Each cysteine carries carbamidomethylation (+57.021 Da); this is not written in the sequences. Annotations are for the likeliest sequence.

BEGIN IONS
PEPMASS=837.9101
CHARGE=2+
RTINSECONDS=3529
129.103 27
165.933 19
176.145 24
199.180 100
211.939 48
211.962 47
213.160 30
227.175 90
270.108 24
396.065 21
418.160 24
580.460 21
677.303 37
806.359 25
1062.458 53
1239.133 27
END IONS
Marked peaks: 677.303 y_6; 806.359 y_7 +E; 1062.458 y_10 +ANA; 227.175 b_2 +LL; 129.103 y_1-H2O; 199.180 a_2
ID: LLESAVANAENNNGMK [fairly confident, 90%]
PTMs: none | Elemental formula: C68H115N21O26S | Monoisotopic mass: 1673.8043 Da | Precursor mass error: +0.8 ppm | Bond coverage: 4 of 15 | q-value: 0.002 | Order not fixed by the main ion series: E3-V6, A7-A9, N11-K16

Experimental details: The protease used was trypsin. For these measurements the instrument was Q Exactive HF.